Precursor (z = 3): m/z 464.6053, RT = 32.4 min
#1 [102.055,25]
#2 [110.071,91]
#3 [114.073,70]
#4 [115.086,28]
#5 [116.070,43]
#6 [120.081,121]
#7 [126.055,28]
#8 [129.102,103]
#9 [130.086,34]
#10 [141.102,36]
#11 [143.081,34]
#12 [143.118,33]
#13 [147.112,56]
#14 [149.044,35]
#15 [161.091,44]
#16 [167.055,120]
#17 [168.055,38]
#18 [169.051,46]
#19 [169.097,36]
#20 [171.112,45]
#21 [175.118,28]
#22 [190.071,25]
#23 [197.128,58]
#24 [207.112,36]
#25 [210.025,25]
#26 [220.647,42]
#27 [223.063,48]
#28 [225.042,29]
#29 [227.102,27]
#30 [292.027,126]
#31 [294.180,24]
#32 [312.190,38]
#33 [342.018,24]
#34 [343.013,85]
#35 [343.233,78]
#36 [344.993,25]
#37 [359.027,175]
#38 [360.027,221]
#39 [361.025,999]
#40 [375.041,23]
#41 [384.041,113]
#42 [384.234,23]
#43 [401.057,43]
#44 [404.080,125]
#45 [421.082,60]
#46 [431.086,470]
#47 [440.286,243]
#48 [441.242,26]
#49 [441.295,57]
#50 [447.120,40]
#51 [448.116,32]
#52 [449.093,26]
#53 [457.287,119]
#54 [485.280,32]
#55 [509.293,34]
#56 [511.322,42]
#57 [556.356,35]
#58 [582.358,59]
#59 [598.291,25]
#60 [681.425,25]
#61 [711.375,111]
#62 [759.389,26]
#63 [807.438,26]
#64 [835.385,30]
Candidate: LNRTPEVAAPPVK (confidence 0.99)
Formula: C62H106N18O18; Theoretical neutral mass: 1390.7932 Da; Precursor error: +0.6 ppm; Matched intensity: 20%; Order not shown by the fragments: L1-R3, P5-E6, P11-V12
Annotated peaks:
y1 +K 147.112
y3 +PV 343.233
y4 +P 440.286
y4^2 220.647
y5 +A 511.322
y6 +A 582.358
y7 +V 681.425
b3 +LNR 384.234
b4 +T 485.280
b6 +PE 711.375
b8^2 +VA 441.242
y1-H2O 129.102
y1-NH3 130.086
a4 457.287
imm. E 102.055

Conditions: Sample conditions: organism: Mycobacterium smegmatis; material: cell lysate immunoprecipitate; treatment: anti-FLAG pull-down; time: 12 h growth. Digest: trypsin. Note that the data were acquired on orbitrap with HCD fragmentation.